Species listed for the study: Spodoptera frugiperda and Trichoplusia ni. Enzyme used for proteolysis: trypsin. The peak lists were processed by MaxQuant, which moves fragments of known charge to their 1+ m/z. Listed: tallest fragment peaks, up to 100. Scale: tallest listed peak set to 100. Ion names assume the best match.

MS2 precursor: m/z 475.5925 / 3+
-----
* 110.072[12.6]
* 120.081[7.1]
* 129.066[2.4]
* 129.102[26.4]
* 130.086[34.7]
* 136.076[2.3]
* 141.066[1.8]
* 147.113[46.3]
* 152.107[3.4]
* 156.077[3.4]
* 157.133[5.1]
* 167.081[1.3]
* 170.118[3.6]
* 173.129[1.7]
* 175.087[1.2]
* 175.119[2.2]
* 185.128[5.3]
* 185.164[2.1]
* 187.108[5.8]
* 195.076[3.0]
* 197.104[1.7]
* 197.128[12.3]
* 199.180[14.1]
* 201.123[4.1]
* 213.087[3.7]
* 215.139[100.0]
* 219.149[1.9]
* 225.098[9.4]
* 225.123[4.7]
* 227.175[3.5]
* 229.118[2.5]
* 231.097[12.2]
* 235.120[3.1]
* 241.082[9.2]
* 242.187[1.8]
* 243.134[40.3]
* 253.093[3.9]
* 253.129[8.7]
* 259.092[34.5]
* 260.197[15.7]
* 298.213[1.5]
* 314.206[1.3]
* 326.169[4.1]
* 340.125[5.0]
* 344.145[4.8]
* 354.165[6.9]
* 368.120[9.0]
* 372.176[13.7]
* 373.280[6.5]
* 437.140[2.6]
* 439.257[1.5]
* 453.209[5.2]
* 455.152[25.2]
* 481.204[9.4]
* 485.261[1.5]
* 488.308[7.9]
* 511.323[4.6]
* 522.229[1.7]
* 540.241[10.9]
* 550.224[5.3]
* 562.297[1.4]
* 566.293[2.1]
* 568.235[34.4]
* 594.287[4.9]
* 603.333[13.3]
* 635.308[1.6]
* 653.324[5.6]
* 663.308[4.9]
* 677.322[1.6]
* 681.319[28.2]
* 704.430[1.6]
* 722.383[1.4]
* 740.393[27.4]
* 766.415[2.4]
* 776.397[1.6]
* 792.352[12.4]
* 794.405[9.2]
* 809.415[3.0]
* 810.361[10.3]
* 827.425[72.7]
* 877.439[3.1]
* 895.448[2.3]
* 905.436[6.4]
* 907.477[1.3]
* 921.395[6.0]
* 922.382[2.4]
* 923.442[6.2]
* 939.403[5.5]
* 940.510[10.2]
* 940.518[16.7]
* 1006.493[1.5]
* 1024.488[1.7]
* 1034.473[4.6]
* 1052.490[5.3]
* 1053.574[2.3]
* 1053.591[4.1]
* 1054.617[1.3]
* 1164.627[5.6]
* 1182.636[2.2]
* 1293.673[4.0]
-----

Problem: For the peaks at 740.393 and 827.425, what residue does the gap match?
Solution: Observed 87.032, residue mass 87.032, matched to serine (S).

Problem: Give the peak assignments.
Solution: 147.113 is y1, 260.197 is y2, 373.280 is y3, 488.308 is y4, 603.333 is y5, 740.393 is y6, 827.425 is y7, 940.510 is y8, 1053.591 is y9, 1182.636 is y10, 243.134 is b2, 372.176 is b3, 485.261 is b4, 1052.490 is b9, 129.102 is y1-18, 130.086 is y1-17, 242.187 is y2-18, 722.383 is y6-18, 809.415 is y7-18, 1164.627 is y10-18, 1293.673 is y11-18, 225.123 is b2-18, 354.165 is b3-18, 1034.473 is b9-18, 215.139 is a2, 1024.488 is a9, 173.129 is int(IS-28), 197.104 is int(SH-28), 199.180 is int(LI-28), 201.123 is int(IS), 225.098 is int(SH), 227.175 is int(LI), 229.118 is int(DI), 231.097 is int(EE-28), 241.082 is int(EE-18), 253.093 is int(HD), 259.092 is int(EE), 314.206 is int(LIS), 340.125 is int(SHD), 344.145 is int(DDI), 368.120 is int(HDD), 453.209 is int(ISHD), 455.152 is int(SHDD), 481.204 is int(HDDI), 110.072 is immonium H

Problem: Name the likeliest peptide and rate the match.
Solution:
- LEELISHDDIIK: firm, 99%